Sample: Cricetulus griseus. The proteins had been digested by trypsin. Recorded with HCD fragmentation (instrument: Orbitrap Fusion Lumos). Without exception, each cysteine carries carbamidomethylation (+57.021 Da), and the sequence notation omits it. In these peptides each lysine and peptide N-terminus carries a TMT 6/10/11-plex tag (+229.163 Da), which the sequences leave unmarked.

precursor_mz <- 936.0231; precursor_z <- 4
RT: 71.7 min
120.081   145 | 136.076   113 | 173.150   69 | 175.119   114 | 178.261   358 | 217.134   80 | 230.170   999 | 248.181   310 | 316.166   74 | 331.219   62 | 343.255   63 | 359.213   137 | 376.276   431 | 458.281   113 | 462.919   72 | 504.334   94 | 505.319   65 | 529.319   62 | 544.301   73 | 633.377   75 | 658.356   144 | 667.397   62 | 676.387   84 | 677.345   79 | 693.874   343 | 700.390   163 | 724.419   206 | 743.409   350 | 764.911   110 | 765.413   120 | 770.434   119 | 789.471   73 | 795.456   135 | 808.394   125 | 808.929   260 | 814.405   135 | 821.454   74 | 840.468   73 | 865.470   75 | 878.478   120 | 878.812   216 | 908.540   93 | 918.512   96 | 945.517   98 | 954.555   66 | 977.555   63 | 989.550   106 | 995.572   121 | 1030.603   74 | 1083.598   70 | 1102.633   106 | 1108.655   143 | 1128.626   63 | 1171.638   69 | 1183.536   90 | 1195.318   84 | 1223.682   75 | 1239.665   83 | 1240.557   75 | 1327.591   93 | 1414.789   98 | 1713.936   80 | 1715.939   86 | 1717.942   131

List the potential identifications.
{"EFGGGHIKDELFGTVKDDLSLAGYQK": "near certain"}

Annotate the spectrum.
120.081 immonium F
136.076 immonium Y
230.170 cleaved tag
331.219 a_1
359.213 b_1
376.276 y_1
504.334 y_2
667.397 y_3
677.345 b_5
700.390 b_9++
724.419 y_4
764.911 b_10++
765.413 b_10++ isotope
795.456 y_5
814.405 b_6
821.454 b_11++
878.478 b_18+++
878.812 b_18+++ isotope
908.540 y_6
977.555 y_7-H2O
995.572 y_7
1108.655 y_8
1223.682 y_9